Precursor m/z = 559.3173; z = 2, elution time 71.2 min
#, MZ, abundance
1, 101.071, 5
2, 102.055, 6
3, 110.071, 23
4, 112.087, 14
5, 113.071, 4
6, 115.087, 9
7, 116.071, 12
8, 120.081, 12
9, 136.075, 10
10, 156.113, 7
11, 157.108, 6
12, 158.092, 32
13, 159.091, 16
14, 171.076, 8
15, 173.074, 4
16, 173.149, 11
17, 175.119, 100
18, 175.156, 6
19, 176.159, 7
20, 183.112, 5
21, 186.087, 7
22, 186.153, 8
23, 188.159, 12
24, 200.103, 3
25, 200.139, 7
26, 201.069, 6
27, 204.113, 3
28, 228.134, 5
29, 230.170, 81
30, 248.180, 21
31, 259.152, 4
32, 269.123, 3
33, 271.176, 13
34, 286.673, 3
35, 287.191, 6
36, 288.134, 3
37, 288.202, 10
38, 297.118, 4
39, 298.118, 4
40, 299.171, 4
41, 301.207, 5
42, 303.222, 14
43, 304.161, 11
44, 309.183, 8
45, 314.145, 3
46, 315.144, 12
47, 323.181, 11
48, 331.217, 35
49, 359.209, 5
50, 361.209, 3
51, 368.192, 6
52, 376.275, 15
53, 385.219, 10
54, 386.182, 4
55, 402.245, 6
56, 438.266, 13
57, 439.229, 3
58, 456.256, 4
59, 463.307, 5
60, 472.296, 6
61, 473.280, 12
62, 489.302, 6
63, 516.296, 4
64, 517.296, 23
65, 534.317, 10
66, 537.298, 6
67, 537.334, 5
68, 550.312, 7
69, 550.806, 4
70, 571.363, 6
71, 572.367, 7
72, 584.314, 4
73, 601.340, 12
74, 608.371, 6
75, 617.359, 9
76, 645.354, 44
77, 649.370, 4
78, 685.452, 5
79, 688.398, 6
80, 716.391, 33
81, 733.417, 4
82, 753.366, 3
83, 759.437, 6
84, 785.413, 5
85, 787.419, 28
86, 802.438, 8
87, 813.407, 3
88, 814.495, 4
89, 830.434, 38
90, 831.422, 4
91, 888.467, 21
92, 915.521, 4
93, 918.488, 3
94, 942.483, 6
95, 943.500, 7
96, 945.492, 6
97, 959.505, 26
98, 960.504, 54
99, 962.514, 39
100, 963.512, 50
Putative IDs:
- [+229.1629]-TWQANLR 99%
Modified residues: a TMT 6/10/11-plex tag on the N-terminus; Theoretical neutral mass: 1116.6243 Da; Bonds covered: 6 of 6; Taxon: Mus musculus; Observed mass: 1116.620 Da
Fragment matches:
101.07	Q immonium
112.09	R-NH3 immonium
157.11	y(1)-H2O
158.09	y(1)-NH3
159.09	W immonium
175.12	y(1)
230.17	tag ion
271.18	y(2)-NH3
288.20	y(2)
299.17	ANL internal
303.22	a(1)
314.15	QAN internal
331.22	b(1)
385.22	y(3)-NH3
386.18	WQA internal
402.25	y(3)
456.26	y(4)-NH3
473.28	y(4)
489.30	a(2)
517.30	b(2)
550.31	p-H2O^2
550.81	p-NH3^2
584.31	y(5)-NH3
601.34	y(5)
617.36	a(3)
645.35	b(3)
688.40	a(4)
716.39	b(4)
787.42	y(6)
802.44	a(5)
813.41	b(5)-NH3
830.43	b(5)

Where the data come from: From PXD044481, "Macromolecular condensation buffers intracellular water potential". Sample: Mus musculus. Experimental condition: material: primary lung fibroblasts; tmt channels: control, hypoosmotic, hyperosmotic, low temperature, high temperature (duplicates) mixed in one run. Proteolysis: trypsin. Spectra were recorded on Q Exactive using HCD fragmentation.